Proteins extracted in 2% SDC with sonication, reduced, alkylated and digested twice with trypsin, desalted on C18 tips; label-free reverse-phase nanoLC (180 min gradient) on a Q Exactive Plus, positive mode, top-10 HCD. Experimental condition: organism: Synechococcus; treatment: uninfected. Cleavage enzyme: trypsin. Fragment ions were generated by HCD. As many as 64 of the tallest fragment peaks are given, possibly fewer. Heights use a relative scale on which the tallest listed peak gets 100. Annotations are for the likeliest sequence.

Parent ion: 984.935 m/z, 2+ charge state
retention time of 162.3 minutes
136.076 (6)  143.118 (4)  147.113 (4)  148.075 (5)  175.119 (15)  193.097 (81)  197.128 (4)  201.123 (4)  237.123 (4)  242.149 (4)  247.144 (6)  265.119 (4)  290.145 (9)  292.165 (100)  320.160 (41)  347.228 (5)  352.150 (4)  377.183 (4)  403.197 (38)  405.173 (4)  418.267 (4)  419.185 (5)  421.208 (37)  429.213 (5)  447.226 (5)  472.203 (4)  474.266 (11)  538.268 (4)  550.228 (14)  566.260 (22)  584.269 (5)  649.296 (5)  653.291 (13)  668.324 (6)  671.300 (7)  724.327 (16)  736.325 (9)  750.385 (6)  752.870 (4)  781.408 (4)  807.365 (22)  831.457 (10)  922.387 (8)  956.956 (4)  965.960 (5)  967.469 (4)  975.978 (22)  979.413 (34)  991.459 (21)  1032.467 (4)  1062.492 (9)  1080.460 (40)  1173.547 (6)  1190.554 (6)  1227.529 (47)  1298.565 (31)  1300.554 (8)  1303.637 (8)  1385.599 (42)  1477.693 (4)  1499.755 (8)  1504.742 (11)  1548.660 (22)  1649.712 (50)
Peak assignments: 175.12 y1 +R, 290.15 y2 +D, 419.19 y3 +E, 550.23 y4 +M, 649.30 y5 +V, 736.33 y6 +S, 807.37 y7 +A, 922.39 y8 +D, 979.41 y9 +G, 1080.46 y10 +T, 1227.53 y11 +F, 1298.57 y12 +A, 1385.60 y13 +S, 1548.66 y14 +Y, 1649.71 y15 +T, 320.16 b2 +(cam)-YV, 421.21 b3 +T, 584.27 b4 +Y, 671.30 b5 +S, 403.20 b3-H2O, 566.26 b4-H2O, 653.29 b5-H2O, 724.33 b6-H2O, 193.10 a1, 292.17 a2, 201.12 internal VT, 237.12 internal TY-CO, 265.12 internal TY, 352.15 internal TYS, 377.18 internal AFTG, 136.08 imm. Y
Proposed sequence: (cam)-YVTYSAFTGDASVMEDR, 70%